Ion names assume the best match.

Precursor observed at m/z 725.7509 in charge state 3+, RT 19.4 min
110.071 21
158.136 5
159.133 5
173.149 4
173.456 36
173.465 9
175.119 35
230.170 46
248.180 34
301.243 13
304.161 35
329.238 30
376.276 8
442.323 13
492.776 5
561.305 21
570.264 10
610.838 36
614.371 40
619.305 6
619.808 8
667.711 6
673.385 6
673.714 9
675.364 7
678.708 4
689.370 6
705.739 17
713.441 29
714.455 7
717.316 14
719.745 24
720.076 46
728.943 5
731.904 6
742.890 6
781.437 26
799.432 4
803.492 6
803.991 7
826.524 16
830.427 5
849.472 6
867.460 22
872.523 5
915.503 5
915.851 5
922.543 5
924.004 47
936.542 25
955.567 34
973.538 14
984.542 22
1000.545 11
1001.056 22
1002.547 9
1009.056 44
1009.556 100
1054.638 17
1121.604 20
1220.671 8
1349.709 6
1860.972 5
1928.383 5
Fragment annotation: 110.071 imm. H; 175.119 y1; 230.170 whole tag; 301.243 a1; 304.161 y2; 329.238 b1; 442.323 b2; 492.776 y6^2+; 561.305 y7^2+; 570.264 y4; 610.838 y8^2+; 614.371 b4; 675.364 y9^2+; 713.441 b5; 719.745 p-H2O^3+; 720.076 p-NH3^3+; 731.904 y10^2+; 781.437 y11^2+; 803.492 b11^2+; 803.991 b11^2+ isotope; 826.524 b6; 867.460 y13^2+; 924.004 y14^2+; 936.542 b13^2+; 955.567 b7; 984.542 y6; 1001.056 b14^2+; 1054.638 b8; 1121.604 y7; 1220.671 y8; 1349.709 y9
Peptide call: [TMT6plex]-VLGDVIEVHGK[TMT6plex]HEER (very high)
Modified residues: a TMT 6/10/11-plex tag on the N-terminus and a TMT 6/10/11-plex tag on K11
Theoretical neutral mass: 2174.2213 Da
Error: +4.4 ppm
Share of listed intensity explained: 63%
Bond coverage: 11 of 14
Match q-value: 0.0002
Source protein: Alpha-crystallin B chain (CRYAB, P02511)
Position in protein: 93-107

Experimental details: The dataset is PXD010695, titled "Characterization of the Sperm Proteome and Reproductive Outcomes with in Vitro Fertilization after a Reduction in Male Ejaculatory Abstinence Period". Species of origin: Homo sapiens. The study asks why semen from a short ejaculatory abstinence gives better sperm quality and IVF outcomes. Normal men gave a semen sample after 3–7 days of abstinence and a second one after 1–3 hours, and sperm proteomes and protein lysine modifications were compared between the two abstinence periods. Sample details: material: sperm from semen; clinical group: normal. The proteins were cleaved with trypsin. Fragmentation by HCD; spectra measured on Orbitrap Fusion.